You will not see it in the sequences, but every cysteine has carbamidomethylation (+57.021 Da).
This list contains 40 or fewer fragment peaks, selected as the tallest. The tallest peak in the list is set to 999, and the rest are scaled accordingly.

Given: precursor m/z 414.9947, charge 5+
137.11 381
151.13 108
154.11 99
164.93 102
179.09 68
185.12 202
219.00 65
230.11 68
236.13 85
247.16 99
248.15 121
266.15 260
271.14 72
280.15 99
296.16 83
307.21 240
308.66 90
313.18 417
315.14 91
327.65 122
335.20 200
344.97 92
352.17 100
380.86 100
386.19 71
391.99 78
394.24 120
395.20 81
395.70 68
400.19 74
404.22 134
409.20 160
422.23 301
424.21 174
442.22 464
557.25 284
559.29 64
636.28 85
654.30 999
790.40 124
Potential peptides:
  R(+10)S(ph)VSHGSNHTQK(+8)PDEQR(+10) (85%)
  R(+10)SVS(ph)HGSNHTQK(+8)PDEQR(+10) (10%)
These differ only in where the modification sits.
Theoretical neutral mass: 2069.9387 Da; Matched intensity: 64%; Taxon: Homo sapiens; Measured neutral mass: 2069.937 Da; Order not fixed by the main ion series: R1-S7, H9-Q11
Matched peaks under the best match: 185.12 y1, 313.18 y2, 442.22 y3, 557.25 y4, 654.30 y5, 327.65 y5^2, 790.40 y6, 395.70 y6^2, 386.19 y9^3, 424.21 y10^3, 296.16 y2-NH3, 636.28 y5-H2O, 236.13 b2-H3PO4, 335.20 b3-H3PO4, 422.23 b4-H3PO4, 559.29 b5-H3PO4, 280.15 b5-H3PO4^2, 308.66 b6-H3PO4^2, 352.17 b7-H3PO4^2, 409.20 b8-H3PO4^2, 230.11 int TQ

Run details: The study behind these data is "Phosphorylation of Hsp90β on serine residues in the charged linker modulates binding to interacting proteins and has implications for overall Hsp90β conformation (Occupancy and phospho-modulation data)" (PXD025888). The sample is from Homo sapiens. The spectra were recorded on Orbitrap Fusion.